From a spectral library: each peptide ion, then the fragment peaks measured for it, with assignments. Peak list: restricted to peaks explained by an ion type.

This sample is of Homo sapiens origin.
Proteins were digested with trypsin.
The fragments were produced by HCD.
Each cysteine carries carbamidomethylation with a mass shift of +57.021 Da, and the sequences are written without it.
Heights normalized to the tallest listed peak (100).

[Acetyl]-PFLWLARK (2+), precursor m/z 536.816
112.075  100 = a1
120.080  8 = immonium F
129.102  8 = y1-H2O
130.087  6 = y1-NH3
147.113  8 = y1
159.092  5 = immonium W
259.143  42 = a2
269.128  24 = b2-H2O
287.138  37 = b2
300.172  4 = internal LW
374.250  9 = y3
382.215  4 = b3-H2O
393.753  2 = y6++
400.223  16 = b3
487.332  17 = y4
527.811  35 = p-H2O++
673.411  67 = y5
786.497  97 = y6
933.564  66 = y7
Certainty: 99%

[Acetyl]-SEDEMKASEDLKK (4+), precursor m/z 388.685
102.055  65 = a1
104.052  13 = immonium M
129.102  100 = y1-H2O
130.086  15 = y1-NH3
147.112  27 = y1
194.649  67 = y3++
199.071  5 = internal SE-H2O
217.082  17 = internal SE
227.066  6 = internal ED-H2O
231.097  34 = a2
241.082  14 = b2-H2O
242.186  9 = internal LK
245.076  18 = internal ED
252.163  4 = y4++
257.197  6 = y2-H2O
259.092  8 = b2
260.141  7 = internal MK
275.207  26 = y2
332.109  4 = internal SED
356.108  12 = b3-H2O
360.201  10 = y6++
374.119  17 = b3
384.181  5 = p-H2O++++
395.717  15 = y7++
431.882  10 = y11+++
451.252  6 = y8-NH3++
459.765  16 = y8++
503.161  12 = b4
503.319  17 = y4
525.284  13 = y9++
580.797  7 = y10-H2O++
589.810  4 = y10++
632.360  11 = y5
647.323  8 = y11++
719.390  15 = y6
772.418  5 = y7-H2O
790.428  17 = y7
918.525  4 = y8
Certainty: 99%